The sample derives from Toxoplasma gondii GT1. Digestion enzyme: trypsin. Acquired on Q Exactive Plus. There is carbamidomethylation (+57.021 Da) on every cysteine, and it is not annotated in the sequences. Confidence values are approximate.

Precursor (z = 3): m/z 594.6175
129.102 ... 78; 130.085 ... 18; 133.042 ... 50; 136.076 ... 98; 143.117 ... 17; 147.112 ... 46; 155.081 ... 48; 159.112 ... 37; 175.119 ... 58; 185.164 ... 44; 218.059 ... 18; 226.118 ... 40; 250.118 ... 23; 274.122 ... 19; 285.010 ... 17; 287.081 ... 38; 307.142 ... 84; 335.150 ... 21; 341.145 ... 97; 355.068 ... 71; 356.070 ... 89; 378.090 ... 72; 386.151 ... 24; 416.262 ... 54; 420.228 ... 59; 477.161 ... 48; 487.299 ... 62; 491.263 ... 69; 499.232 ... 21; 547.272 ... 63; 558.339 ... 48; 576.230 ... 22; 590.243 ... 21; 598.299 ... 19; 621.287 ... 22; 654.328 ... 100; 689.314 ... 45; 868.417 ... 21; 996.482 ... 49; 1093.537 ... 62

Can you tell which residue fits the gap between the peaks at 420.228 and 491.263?
They sit 71.035 apart, and that matches alanine (A) (residue mass 71.037).

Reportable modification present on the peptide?
No, there is none to report.

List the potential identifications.
VICGCVPGADVYALCK
Confidence: 99%

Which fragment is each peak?
y5 at 654.328, imm. Y at 136.076, internal PGAD at 341.145, y2 at 307.142, y1-H2O at 129.102, internal CGC at 378.090, y4 at 491.263, y10^2+ at 547.272, y10 at 1093.537, y3 at 420.228, imm. C(cam) at 133.042, y9 at 996.482, internal CGCV at 477.161, internal PG at 155.081, y1 at 147.112, b6 at 689.314, a2 at 185.164, internal PGA at 226.118, y7 at 868.417, b5 at 590.243, internal IC at 274.122, y1-NH3 at 130.085, internal CG at 218.059

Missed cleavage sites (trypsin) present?
No.

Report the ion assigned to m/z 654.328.
m/z 654.328 is identified as y5, representing the last 5 residues (YALCK), charge 1+.

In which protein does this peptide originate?
Putative proliferation-associated protein 2G4 (TGGT1_279390, A0A125YVJ6), residues 97 to 112.